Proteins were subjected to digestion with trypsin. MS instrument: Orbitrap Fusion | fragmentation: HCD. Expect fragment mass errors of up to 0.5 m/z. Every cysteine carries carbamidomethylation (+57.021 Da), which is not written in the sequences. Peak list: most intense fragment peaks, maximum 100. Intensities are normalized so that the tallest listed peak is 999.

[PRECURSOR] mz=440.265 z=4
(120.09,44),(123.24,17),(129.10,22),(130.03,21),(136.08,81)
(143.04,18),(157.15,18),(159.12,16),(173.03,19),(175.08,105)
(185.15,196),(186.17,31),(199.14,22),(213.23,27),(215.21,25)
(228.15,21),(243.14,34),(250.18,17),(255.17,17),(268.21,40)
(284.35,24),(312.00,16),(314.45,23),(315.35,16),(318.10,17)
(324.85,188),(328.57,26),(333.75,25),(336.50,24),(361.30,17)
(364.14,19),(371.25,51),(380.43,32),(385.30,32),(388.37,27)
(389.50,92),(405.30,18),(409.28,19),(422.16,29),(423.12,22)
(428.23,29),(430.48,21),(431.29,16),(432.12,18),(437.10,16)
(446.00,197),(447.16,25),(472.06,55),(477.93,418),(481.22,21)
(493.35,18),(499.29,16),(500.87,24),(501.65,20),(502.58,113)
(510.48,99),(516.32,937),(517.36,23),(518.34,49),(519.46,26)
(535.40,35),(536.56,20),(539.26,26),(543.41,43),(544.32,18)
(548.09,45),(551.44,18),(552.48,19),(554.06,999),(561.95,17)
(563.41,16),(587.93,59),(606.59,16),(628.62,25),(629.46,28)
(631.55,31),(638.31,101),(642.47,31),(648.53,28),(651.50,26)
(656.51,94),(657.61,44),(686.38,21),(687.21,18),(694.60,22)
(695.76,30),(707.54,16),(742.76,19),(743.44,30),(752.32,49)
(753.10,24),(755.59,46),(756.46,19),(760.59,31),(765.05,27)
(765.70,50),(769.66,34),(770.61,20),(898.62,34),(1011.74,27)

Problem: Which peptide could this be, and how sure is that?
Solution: VIDRTGLILEIFGRR (99%)

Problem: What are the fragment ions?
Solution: y1 at 175.08, y3 at 388.37, y4 at 535.40, y5 at 648.53, y5²⁺ at 324.85, y6²⁺ at 389.50, y7²⁺ at 446.00, y8²⁺ at 502.58, y11²⁺ at 638.31, y12³⁺ at 477.93, y13³⁺ at 516.32, y14³⁺ at 554.06, b2 at 213.23, b6 at 642.47, a2 at 185.15, imm F at 120.09

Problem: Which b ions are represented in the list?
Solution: b2 and b6.

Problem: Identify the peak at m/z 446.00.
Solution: The ion y7²⁺ gives the peak at m/z 446.00; it corresponds to the last 7 residues (LEIFGRR), charge 2+.